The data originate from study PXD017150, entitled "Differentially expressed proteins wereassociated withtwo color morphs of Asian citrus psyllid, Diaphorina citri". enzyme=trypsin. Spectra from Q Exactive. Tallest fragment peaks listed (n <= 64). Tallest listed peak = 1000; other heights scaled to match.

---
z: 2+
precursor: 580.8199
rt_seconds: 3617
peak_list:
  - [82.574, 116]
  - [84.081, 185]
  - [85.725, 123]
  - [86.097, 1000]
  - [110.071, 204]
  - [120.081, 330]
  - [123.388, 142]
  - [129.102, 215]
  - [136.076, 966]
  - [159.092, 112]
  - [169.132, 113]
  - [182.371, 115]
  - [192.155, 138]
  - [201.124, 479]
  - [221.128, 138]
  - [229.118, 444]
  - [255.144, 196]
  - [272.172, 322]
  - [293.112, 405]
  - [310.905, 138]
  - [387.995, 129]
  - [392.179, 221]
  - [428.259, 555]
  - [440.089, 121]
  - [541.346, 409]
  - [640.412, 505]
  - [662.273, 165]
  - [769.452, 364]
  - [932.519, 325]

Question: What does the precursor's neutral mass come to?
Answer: 1159.625 Da. Working: subtract the proton mass 1.00728 from the m/z, then multiply by 2.

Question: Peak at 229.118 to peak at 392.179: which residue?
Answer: Delta = 163.061; match: tyrosine (Y) (residue mass 163.063).

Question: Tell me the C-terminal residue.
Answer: Residue: arginine (R).

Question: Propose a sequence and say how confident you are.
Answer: {"DLYEVLGVPR": 0.99}

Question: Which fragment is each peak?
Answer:
m/z 86.10: imm(L/I)
m/z 136.08: imm(Y)
m/z 201.12: a2
m/z 229.12: b2
m/z 255.14: y2-NH3
m/z 272.17: y2
m/z 293.11: internal YE
m/z 392.18: b3
m/z 428.26: y4
m/z 541.35: y5
m/z 640.41: y6
m/z 769.45: y7
m/z 932.52: y8

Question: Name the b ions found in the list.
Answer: b2 and b3.

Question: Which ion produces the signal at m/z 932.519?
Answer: m/z: 932.519 | Ion: y8 | Description: the last 8 residues (YEVLGVPR), charge 1+